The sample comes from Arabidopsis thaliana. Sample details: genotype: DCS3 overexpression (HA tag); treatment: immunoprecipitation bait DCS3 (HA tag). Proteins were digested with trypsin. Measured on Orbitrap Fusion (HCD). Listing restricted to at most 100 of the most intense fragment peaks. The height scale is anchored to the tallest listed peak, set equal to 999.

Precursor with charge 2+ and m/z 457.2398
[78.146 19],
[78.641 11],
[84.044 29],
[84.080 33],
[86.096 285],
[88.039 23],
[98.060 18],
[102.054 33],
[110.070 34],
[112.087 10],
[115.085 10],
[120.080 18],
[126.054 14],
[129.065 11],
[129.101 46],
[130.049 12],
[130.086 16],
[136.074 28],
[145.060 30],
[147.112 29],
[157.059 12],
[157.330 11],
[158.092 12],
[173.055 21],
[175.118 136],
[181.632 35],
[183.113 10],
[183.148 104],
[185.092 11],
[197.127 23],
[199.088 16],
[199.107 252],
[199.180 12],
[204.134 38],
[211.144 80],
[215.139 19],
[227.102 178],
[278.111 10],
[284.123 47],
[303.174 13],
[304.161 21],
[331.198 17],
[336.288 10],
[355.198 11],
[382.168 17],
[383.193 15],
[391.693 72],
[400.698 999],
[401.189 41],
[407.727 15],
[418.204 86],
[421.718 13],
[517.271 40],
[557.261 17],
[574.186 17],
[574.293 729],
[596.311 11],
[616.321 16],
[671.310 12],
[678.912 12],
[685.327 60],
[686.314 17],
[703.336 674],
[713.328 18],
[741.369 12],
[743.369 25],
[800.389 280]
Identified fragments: {"y1 +R": 175.12, "y2 +E": 304.16, "y3 +N": 418.20, "y4 +V": 517.27, "y5 +G": 574.29, "y6 +E": 703.34, "y7 +P": 800.39, "y7++": 400.70, "b2 +LP": 211.14, "y1-NH3": 158.09, "y6-H2O": 685.33, "y6-NH3": 686.31, "y7-H2O++": 391.69, "a2": 183.15, "int(PE-CO)": 199.11, "int(PE)": 227.10, "int(PEG)": 284.12, "int(PEGV)": 383.19, "imm E-H2O": 84.04, "imm L/I": 86.10, "imm E": 102.05, "imm R-NH3": 112.09}
Best match: LPEGVNER (99%)
Formula: C38H64N12O14
Calculated monoisotopic mass: 912.4665 Da
Mass error: -1.6 ppm
Explained intensity: 83%
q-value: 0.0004
Stretches of unproven order: none